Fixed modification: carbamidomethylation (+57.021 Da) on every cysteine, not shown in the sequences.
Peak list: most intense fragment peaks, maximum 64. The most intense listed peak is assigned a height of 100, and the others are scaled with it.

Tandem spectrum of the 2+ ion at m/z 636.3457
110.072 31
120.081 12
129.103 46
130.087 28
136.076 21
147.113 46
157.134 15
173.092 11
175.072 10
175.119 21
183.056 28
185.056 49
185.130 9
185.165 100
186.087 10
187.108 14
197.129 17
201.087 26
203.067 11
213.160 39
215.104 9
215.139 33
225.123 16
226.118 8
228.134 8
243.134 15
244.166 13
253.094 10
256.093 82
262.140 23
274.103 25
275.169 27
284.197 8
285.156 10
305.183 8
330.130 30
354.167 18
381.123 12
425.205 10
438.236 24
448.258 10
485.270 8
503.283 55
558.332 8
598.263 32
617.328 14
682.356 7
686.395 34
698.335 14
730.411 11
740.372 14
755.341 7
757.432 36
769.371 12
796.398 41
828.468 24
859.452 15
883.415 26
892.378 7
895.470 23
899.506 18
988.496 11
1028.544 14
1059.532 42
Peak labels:
147.113: y(1)
305.183: y(3)
503.283: y(5)
617.328: y(6)
730.411: y(7)
859.452: y(8)
988.496: y(9)
1059.532: y(10)
213.160: b(2)
284.197: b(3)
129.103: y(1)-H2O
130.087: y(1)-NH3
485.270: y(5)-H2O
185.165: a(2)
330.130: int(AEE)
Peptide call: VIAEELNPTGTK
Match confidence: 0.99
Also possible: none in contention
Modifications: none | Calculated monoisotopic mass: 1270.6769 Da | Intensity explained: 33% | Neutral mass: 1270.677 Da | Order taken from the database: V1-I2, P8-T9, G10-T11

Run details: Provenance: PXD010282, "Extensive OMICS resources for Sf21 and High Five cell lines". The study's record names Spodoptera frugiperda and Trichoplusia ni. Conditions of this sample: strain: Sf21; material: cells; extract: tryptic peptides, high pH reversed-phase prefractionated; method: MaxQuant Andromeda peak list, HCD FTMS. Digestion was done with trypsin. Where isotope peaks gave a fragment's charge, it was converted to its singly charged m/z.